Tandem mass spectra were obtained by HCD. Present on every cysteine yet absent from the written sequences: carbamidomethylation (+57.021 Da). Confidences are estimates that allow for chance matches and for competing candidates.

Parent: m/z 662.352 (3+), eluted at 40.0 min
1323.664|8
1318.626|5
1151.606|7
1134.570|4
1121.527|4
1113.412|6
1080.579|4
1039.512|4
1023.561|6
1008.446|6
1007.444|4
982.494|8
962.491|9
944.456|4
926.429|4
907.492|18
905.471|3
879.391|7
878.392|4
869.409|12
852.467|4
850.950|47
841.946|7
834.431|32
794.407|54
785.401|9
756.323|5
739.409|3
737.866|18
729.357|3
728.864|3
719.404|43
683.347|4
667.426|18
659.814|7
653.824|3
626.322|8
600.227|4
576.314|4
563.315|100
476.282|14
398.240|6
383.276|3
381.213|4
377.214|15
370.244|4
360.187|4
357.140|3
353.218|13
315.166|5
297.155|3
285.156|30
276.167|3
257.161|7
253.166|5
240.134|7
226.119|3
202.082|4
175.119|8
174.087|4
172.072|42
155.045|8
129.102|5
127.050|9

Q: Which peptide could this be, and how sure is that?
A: GNLLLRPSGDGADGVSVTTR
Confidence: near certain

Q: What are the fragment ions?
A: y5 (563.315); y16^2+ (794.407); y17^2+ (850.950); y7 (719.404); b2 (172.072); y8 (834.431); b3 (285.156); y15^2+ (737.866); b6 (667.426); y18^2+ (907.492); y3 (377.214); y4 (476.282); y16-H2O^2+ (785.401); y10 (962.491); b14 (1323.664); y1 (175.119); b2-NH3 (155.045); y14^2+ (659.814); a3 (257.161); b12 (1151.606); y17-H2O^2+ (841.946); b10 (1023.561); b4 (398.240); y14 (1318.626); b4-NH3 (381.213); b12^2+ (576.314); b11 (1080.579); a4 (370.244); y3-NH3 (360.187); y2 (276.167); y15-NH3^2+ (729.357); internal-PSGD (357.140); y9 (905.471); y15-H2O^2+ (728.864); b14-NH3^2+ (653.824); internal-LLR (383.276)